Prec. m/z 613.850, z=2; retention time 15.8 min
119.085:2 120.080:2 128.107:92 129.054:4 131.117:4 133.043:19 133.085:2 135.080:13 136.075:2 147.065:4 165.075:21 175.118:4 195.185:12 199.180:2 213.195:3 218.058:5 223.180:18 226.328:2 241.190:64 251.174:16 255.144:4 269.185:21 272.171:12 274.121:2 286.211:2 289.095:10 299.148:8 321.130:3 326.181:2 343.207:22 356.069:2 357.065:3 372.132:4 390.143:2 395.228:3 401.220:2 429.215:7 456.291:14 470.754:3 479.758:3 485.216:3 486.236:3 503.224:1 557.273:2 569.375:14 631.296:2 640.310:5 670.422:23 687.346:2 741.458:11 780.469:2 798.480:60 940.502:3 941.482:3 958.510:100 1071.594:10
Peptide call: (ac)-LLC(cam)GATLIAPR 0.99
Modifications: acetylation on the N-terminus and carbamidomethylation on C3
Matched intensity: 81%
Taxon: Homo sapiens
Observed mass: 1225.685 Da
Order not fixed by the main ion series: none
Interpreted peaks:
ion	m/z
y9	958.510
a1	128.107
a2	241.190
y8	798.480
y6	670.422
y3	343.207
b2	269.185
Imm-C(cam)	133.043
b2-18	251.174
y4	456.291
y5	569.375
y2	272.171
y7	741.458
C(cam)GA internal	289.095
y10	1071.594
b3	429.215
C(cam)G internal	218.058
b6-18	640.310
y1	175.118
y2-17	255.144
y9-17	941.482
y9^2+	479.758
y9-18^2+	470.754
b4	486.236
y9-18	940.502
b5	557.273
C(cam)GAT internal	390.143
LC(cam) internal	274.121
a3	401.220
y8-18	780.469
y3-17	326.181

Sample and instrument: Sample origin: Homo sapiens. The protease here was trypsin. Fragmentation mode: HCD.